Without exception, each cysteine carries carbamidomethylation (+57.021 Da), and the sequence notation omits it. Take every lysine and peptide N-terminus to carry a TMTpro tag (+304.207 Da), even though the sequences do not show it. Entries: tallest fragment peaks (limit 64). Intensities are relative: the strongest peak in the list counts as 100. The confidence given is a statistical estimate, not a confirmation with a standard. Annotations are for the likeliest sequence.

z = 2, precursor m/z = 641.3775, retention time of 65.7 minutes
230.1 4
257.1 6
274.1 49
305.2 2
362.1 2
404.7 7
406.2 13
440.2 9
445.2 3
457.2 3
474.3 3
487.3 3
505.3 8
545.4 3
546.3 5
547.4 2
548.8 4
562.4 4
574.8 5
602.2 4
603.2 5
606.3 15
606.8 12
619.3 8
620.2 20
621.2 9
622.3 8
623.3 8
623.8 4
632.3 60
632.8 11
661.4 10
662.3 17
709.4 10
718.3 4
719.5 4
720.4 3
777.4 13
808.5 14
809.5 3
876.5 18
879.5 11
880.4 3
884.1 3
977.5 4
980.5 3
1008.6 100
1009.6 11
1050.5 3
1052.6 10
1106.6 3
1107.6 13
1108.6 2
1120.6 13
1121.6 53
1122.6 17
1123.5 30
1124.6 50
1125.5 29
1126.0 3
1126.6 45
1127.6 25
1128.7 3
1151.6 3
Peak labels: y2-NH3+ (257.1); y2+ (274.1); b1+ (406.2); y4-NH3+ (457.2); y4+ (474.3); b2-H2O+ (487.3); b2+ (505.3); b3+ (562.4); precursor-H2O++ (632.3); b4+ (709.4); y7+ (777.4); b5+ (808.5); b5+ isotope (809.5); y8+ (876.5); b6+ (879.5); b6+ isotope (880.4); b7+ (1008.6); b7+ isotope (1009.6); b8+ (1107.6); b8+ isotope (1108.6)
Assignment: TVGFVAEVR 99%
Modified residues: only the fixed ones
Chemical formula: C52[13C]7H97N13[15N]2O16
Error: -0.7 ppm
Share of listed intensity explained: 42%
Bond coverage: 8 of 8

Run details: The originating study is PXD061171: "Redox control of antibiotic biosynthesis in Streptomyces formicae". The material is from Streptomyces formicae. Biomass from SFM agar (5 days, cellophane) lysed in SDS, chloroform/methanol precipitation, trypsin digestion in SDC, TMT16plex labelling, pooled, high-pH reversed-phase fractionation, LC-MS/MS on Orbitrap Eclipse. The sample: material: whole-cell biomass; medium: SFM agar; time: 5 days growth. Protease used: trypsin. Setup: Orbitrap Eclipse, CID. Low-resolution MS/MS; allow 0.5 m/z on fragment masses.